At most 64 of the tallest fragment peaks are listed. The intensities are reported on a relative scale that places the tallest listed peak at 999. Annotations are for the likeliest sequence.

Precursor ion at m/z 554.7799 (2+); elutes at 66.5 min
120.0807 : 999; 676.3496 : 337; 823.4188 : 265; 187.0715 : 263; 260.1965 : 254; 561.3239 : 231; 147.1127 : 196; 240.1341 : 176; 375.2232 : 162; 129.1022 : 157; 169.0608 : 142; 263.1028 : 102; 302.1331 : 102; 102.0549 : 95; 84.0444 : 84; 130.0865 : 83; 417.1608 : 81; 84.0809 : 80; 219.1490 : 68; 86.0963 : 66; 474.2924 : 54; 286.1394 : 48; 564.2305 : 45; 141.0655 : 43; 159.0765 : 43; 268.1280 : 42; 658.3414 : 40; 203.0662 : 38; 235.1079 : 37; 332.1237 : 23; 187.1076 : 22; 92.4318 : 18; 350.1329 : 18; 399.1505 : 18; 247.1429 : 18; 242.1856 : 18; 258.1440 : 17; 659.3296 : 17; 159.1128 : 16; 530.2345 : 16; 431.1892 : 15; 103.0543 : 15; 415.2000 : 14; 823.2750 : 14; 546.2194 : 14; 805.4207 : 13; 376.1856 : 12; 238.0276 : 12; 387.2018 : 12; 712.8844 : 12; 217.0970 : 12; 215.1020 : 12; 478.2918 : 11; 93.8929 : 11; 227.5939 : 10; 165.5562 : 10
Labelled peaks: 147.11 -> y1 +K; 260.20 -> y2 +L; 375.22 -> y3 +D; 474.29 -> y4 +V; 561.32 -> y5 +S; 676.35 -> y6 +D; 823.42 -> y7 +F; 187.07 -> b2 +EG; 286.14 -> b3 +V; 129.10 -> y1-H2O; 130.09 -> y1-NH3; 242.19 -> y2-H2O; 658.34 -> y6-H2O; 659.33 -> y6-NH3; 169.06 -> b2-H2O; 268.13 -> b3-H2O; 415.20 -> b4-H2O; 102.05 -> a1; 159.08 -> a2; 258.14 -> a3; 159.11 -> internal-SV-CO; 187.11 -> internal-SV; 203.07 -> internal-DS; 215.10 -> internal-VD; 219.15 -> internal-VF-CO; 235.11 -> internal-FD-CO; 247.14 -> internal-VF; 263.10 -> internal-FD; 302.13 -> internal-DSV; 332.12 -> internal-FDS-H2O; 350.13 -> internal-FDS; 417.16 -> internal-DSVD; 84.04 -> E-H2O immonium; 84.08 -> K-NH3 immonium; 86.10 -> L/I immonium; 120.08 -> F immonium
Interpretation: EGVFDSVDLK
How sure: very high
Modifications: none
Elemental formula: C49H77N11O18
Monoisotopic mass: 1107.5448 Da
Mass error: +0.4 ppm
Observed mass: 1107.545 Da

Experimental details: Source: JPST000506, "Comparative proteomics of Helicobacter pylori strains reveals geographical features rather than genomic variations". Protease: trypsin.